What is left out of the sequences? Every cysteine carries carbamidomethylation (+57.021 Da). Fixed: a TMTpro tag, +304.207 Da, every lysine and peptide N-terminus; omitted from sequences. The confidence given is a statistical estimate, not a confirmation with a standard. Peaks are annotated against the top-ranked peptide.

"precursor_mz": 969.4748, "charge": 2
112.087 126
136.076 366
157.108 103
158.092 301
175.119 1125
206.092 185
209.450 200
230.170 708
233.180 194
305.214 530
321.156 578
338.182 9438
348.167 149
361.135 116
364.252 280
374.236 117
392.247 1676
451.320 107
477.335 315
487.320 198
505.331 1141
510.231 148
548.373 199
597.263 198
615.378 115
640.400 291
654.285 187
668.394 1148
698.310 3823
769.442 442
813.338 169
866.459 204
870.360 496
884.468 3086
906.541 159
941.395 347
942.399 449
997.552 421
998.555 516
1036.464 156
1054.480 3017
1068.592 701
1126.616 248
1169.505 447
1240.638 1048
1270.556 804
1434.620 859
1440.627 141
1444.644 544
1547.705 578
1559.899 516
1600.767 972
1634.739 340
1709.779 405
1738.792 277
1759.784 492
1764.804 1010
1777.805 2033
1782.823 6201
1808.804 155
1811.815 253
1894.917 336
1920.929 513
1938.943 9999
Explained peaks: 112.087 = R-NH3 immonium, 136.076 = Y immonium, 157.108 = y1-H2O, 158.092 = y1-NH3, 175.119 = y1, 305.214 = intact tag, 321.156 = y2-NH3, 338.182 = y2, 361.135 = int. GDTS, 364.252 = a1, 392.247 = b1, 477.335 = a2, 487.320 = b2-H2O, 505.331 = b2, 510.231 = y4, 597.263 = y5, 640.400 = a3, 668.394 = b3, 698.310 = y6, 769.442 = b4, 813.338 = y7, 866.459 = b5-H2O, 870.360 = y8, 884.468 = b5, 941.395 = y9, 997.552 = b6, 998.555 = b6 isotope, 1036.464 = y10-H2O, 1054.480 = y10, 1068.592 = b7, 1169.505 = y11, 1240.638 = b9, 1270.556 = y12, 1600.767 = b13
Proposed peptide: SLYTDIAGDTSGDYR (prob. 0.99)
Mods: only the fixed ones
Precursor error: +0.6 ppm
Bonds covered: 13 of 14
Order taken from the database: G12-D13

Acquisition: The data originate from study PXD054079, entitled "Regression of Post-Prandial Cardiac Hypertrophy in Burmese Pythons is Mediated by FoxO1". The sample comes from Python bivittatus. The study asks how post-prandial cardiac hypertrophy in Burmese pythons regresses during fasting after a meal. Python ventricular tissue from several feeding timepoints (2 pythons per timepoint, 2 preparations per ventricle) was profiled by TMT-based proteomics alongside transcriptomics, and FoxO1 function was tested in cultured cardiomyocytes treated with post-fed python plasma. Sample conditions: material: heart ventricle tissue; mixed: pooled feeding timepoints (TMT multiplex). Protease: trypsin. The peptides were measured on Q Exactive HF-X. Note that fragments of known charge are reported as if singly charged.